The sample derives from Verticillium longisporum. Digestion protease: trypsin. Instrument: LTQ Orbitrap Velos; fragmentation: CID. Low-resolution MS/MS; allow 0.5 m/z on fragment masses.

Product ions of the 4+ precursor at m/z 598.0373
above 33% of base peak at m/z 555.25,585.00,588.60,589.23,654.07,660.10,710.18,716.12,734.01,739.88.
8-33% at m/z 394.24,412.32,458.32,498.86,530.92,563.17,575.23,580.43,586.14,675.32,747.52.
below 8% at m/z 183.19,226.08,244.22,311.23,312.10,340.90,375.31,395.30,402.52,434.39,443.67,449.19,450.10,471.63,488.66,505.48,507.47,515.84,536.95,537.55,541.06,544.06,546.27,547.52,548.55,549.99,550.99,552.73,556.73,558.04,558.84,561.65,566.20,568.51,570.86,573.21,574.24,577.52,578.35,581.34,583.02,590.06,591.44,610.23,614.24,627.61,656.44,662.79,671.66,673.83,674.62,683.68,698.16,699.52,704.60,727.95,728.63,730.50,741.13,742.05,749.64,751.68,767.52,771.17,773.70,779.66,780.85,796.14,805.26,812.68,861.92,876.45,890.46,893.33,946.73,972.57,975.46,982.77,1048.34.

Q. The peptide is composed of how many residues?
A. 23 residues.

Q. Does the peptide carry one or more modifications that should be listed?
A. Yes; oxidation on M11.

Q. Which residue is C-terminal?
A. Residue: arginine (R).

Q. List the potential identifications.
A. ATAPAPTGNDM(ox)QSAALEAHNIHR
Probability correct: 99%

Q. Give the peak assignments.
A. y18+++ (660.10), y20+++ (716.12), y21+++ (739.88), b5 (412.32), b5-H2O (394.24), y13+++ (498.86), y9++ (530.92), y15+++ (575.23), y6 or y13++ (747.52), y2 (312.10), b5-H2O isotope (395.30), b3 (244.22), y7 (876.45)

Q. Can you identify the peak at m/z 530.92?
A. mz=530.92; ion=y9++; description=the last 9 residues (ALEAHNIHR), charge 2+